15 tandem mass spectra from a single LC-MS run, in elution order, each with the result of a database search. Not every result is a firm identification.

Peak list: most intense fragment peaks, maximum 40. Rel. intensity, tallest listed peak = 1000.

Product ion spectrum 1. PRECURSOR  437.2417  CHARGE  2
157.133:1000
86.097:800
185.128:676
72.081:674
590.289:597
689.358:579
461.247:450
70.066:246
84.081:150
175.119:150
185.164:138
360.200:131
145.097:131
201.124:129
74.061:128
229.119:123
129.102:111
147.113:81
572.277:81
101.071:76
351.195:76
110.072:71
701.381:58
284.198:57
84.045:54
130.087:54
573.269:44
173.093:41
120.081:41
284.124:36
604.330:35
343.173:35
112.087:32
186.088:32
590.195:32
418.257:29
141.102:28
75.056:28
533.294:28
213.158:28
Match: ALVETGQR
P(correct): 85%
Elemental formula: C36H64N12O13
Backbone bonds with an ion: 5 of 7
Protein: PTS system, glucose-like IIB component (HMP0721_1364, E6MH79)
Order not shown by the fragments: A1-L2, G6-Q7
Peak labels: 72.081 (imm. V); 74.061 (imm. T); 84.045 (imm. E-H2O); 86.097 (imm. L/I); 101.071 (imm. Q); 112.087 (imm. R-NH3); 157.133 (a2); 175.119 (y1); 185.128 (b2); 185.164 (int. LV-CO); 186.088 (int. GQ); 201.124 (int. VE-CO); 213.158 (int. LV); 229.119 (int. VE); 284.198 (b3); 343.173 (y3-NH3); 360.200 (y3); 461.247 (y4); 572.277 (y5-H2O); 590.289 (y5); 689.358 (y6)

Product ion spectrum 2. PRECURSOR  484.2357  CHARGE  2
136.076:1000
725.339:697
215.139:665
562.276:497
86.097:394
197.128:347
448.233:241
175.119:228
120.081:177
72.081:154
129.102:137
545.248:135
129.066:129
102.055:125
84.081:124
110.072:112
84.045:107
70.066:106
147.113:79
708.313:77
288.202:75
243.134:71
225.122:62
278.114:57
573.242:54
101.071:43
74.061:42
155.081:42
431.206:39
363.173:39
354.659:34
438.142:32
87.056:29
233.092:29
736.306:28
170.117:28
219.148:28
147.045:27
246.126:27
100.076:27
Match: EIYNC(cam)IR
P(correct): 90%
Elemental formula: C41H66N12O13S
Backbone bonds with an ion: 5 of 6
Protein: Putative iron-sulfur cluster-binding protein (HMP0721_2473, E6MKD7)
Order not shown by the fragments: E1-I2
Peak labels: 84.045 (imm. E-H2O); 86.097 (imm. L/I); 87.056 (imm. N); 102.055 (a1); 136.076 (imm. Y); 175.119 (y1); 215.139 (a2); 225.122 (b2-H2O); 243.134 (b2); 278.114 (int. YN); 288.202 (y2); 354.659 (y5-NH3^2+); 363.173 (y5^2+); 431.206 (y3-NH3); 438.142 (int. YNC(cam)); 448.233 (y3); 545.248 (y4-NH3); 562.276 (y4); 708.313 (y5-NH3); 725.339 (y5)

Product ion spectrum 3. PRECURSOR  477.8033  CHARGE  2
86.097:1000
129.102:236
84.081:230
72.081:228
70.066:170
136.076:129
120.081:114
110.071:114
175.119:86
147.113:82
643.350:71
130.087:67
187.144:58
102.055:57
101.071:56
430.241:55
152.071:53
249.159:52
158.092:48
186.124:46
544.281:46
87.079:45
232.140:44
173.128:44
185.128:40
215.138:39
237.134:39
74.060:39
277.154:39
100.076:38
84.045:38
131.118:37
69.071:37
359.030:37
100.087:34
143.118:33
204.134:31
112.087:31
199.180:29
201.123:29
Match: no confident match

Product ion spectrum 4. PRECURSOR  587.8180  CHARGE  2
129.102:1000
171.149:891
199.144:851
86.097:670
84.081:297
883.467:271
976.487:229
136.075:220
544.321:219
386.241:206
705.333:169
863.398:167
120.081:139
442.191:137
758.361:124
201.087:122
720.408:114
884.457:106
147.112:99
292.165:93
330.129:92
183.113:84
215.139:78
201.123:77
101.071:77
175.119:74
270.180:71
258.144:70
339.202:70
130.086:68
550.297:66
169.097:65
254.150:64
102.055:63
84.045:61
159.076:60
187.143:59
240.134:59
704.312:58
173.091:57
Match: YKYGLFQQK
P(correct): 80%
Peak labels: 84.045 (imm. Q-NH3); 84.081 (imm. K-NH3); 86.097 (imm. L/I); 101.071 (imm. Q); 120.081 (imm. F); 129.102 (y1-H2O); 130.086 (y1-NH3); 136.075 (imm. Y); 147.112 (y1); 258.144 (y2-NH3); 292.165 (b2); 550.297 (y4); 720.408 (y6); 883.467 (y7)

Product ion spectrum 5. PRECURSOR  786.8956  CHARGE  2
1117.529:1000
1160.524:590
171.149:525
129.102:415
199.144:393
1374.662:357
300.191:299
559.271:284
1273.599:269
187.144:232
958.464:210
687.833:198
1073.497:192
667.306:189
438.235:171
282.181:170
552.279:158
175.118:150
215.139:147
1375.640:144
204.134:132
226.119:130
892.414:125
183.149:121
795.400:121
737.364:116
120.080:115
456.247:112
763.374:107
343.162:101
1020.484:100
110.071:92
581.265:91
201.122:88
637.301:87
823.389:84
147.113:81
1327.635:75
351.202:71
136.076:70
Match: TGSPLPQETVEVC(cam)R
P(correct): 80%
Peak labels: 175.118 (y1); 343.162 (b4); 438.235 (b5-H2O); 456.247 (b5); 559.271 (y9^2+); 763.374 (y6); 892.414 (y7); 1020.484 (y8); 1117.529 (y9)

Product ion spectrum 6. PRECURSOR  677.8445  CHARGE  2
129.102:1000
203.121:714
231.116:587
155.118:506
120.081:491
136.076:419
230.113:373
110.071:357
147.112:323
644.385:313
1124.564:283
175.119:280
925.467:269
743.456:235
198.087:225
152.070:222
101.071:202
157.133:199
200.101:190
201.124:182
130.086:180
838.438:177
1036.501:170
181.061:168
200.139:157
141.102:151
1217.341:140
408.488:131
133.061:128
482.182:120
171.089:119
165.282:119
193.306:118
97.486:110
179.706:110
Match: no peptide assigned

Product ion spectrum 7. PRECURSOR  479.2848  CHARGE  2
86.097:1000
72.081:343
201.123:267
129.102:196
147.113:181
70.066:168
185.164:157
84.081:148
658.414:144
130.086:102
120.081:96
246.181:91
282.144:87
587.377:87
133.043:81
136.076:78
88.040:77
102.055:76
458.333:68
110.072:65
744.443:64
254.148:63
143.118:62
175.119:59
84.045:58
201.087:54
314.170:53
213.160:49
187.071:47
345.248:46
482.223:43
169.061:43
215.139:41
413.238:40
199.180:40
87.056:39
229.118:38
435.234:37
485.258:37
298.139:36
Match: EGLAELVVK
P(correct): 99%
Elemental formula: C43H76N10O14
Backbone bonds with an ion: 7 of 8
Protein: CTP synthase (pyrG, E6MJ28)
Order not shown by the fragments: E1-G2
Peak labels: 72.081 (imm. V); 84.045 (imm. E-H2O); 84.081 (imm. K-NH3); 86.097 (imm. L/I); 102.055 (a1); 129.102 (y1-H2O); 130.086 (y1-NH3); 147.113 (y1); 169.061 (b2-H2O); 185.164 (int. LV-CO); 187.071 (b2); 201.087 (int. AE); 213.160 (int. LV); 246.181 (y2); 282.144 (b3-H2O); 314.170 (int. LAE); 345.248 (y3); 413.238 (int. AELV); 458.333 (y4); 482.223 (b5-H2O); 587.377 (y5); 658.414 (y6)

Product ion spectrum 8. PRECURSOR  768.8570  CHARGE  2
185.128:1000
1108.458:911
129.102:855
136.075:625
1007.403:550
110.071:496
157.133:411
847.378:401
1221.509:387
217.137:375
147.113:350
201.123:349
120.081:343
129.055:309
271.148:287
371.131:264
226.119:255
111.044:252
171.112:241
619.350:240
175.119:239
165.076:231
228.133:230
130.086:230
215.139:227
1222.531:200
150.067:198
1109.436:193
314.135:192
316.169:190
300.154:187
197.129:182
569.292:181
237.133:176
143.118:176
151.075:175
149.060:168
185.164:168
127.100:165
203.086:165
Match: IAMLTC(cam)YDYSTAK
P(correct): 95%
Elemental formula: C67H105N15O22S2
Backbone bonds with an ion: 7 of 12
Protein: 3-methyl-2-oxobutanoate hydroxymethyltransferase (panB, E6MED6)
Order not shown by the fragments: I1-A2, Y7-D8, Y9-A12
Peak labels: 129.102 (y1-H2O); 130.086 (y1-NH3); 136.075 (imm. Y); 147.113 (y1); 157.133 (a2); 185.128 (b2); 197.129 (int. LT-H2O); 201.123 (y2-NH3); 203.086 (int. AM); 215.139 (int. LT); 316.169 (b3); 569.292 (y5); 847.378 (y7); 1007.403 (y8); 1108.458 (y9)

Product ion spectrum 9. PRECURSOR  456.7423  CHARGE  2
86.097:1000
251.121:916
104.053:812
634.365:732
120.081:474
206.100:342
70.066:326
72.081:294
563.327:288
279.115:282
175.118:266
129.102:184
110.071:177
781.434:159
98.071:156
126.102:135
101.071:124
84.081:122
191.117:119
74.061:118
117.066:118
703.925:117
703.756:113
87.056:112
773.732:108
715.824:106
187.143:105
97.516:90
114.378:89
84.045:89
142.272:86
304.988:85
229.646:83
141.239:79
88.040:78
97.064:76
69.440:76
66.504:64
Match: MFAFAGLR
P(correct): 70%
Peak labels: 86.097 (imm. L/I); 104.053 (imm. M); 120.081 (imm. F); 175.118 (y1); 251.121 (a2); 279.115 (b2); 563.327 (y5); 634.365 (y6); 781.434 (y7)

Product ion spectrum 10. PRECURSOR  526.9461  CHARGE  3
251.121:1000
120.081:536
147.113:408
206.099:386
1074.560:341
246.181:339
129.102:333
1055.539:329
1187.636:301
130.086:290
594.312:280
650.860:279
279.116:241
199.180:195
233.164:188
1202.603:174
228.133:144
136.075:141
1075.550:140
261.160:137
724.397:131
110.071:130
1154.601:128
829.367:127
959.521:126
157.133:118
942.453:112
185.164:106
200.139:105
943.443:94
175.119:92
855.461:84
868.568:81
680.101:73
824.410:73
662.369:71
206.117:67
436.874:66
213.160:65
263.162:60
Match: MFILDEIRDAEVK
P(correct): 98%
Elemental formula: C70H115N17O22S
Backbone bonds with an ion: 7 of 12
Protein: ATP synthase archaeal, H subunit (HMP0721_0819, E6MFQ8)
Order not shown by the fragments: E6-E11
Peak labels: 120.081 (imm. F); 129.102 (y1-H2O); 130.086 (y1-NH3); 147.113 (y1); 233.164 (int. FI-CO); 246.181 (y2); 251.121 (a2); 261.160 (int. FI); 279.116 (b2); 594.312 (y10^2+); 650.860 (y11^2+); 724.397 (y12^2+); 959.521 (y8); 1074.560 (y9); 1187.636 (y10)

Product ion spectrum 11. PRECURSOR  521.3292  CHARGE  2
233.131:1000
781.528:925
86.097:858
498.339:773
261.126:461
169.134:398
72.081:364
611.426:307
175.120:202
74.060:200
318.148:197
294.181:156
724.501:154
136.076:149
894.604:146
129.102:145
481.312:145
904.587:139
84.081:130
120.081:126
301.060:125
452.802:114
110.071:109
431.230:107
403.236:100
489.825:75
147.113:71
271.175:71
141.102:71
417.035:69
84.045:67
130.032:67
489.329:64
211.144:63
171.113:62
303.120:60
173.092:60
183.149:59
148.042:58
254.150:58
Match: unidentified

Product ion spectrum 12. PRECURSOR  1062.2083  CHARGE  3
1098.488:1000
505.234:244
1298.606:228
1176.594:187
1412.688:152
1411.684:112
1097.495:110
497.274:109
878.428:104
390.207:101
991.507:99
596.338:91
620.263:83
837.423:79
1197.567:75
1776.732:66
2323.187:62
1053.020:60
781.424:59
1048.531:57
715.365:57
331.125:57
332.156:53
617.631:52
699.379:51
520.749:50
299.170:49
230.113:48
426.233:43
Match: unknown

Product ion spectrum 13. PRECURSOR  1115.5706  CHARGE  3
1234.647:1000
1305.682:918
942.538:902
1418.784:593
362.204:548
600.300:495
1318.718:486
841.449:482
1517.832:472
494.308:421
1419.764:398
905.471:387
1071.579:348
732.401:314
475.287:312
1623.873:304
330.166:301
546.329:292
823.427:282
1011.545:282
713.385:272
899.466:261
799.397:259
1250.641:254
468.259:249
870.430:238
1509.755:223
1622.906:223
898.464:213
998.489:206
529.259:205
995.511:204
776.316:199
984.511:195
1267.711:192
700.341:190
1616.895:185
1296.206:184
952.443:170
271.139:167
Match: no peptide assigned

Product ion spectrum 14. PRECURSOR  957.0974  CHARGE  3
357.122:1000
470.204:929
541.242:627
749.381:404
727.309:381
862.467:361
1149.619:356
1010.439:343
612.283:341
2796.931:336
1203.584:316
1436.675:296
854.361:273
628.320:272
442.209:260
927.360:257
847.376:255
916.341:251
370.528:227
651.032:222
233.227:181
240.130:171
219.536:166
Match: not identified

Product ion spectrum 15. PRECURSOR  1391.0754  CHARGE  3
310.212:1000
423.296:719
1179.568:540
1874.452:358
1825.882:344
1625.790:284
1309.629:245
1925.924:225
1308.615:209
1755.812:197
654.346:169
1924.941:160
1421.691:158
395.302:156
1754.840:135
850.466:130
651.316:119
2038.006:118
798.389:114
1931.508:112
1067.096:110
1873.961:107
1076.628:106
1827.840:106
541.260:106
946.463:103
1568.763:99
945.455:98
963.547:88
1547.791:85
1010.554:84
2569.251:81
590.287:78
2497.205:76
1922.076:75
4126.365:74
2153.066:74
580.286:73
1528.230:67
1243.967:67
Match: IGVLPSGADLIIDK(ac)VAAETDLLVAEGFIEPHFFAGFSGGR
P(correct): 70%
Lower-ranked matches: (ac)-IGVLPSGADLIIDKVAAETDLLVAEGFIEPHFFAGFSGGR (20%)
These differ only in where the modification sits.
Protein: Uncharacterized protein (HMP0721_1535, E6MHQ0)
Peak labels for the first candidate: 310.212 (int. VLP); 541.260 (int. PSGADL); 580.286 (y6); 590.287 (y11^2+); 651.316 (y7); 798.389 (y8); 945.455 (y9); 946.463 (y9 iso1); 1179.568 (y11); 1308.615 (y12); 1309.629 (y12 iso1); 1421.691 (y13); 1568.763 (y14); 1625.790 (y15); 1754.840 (y16); 1825.882 (y17); 1924.941 (y18); 2038.006 (y19)

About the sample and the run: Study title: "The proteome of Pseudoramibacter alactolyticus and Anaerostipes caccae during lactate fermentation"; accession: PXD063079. The study's record names Anaerostipes caccae and Pseudoramibacter alactolyticus. The sample: material: cells; time: mid-exponential phase. Proteolysis was carried out with trypsin. Instrument: Q Exactive; fragmentation: HCD.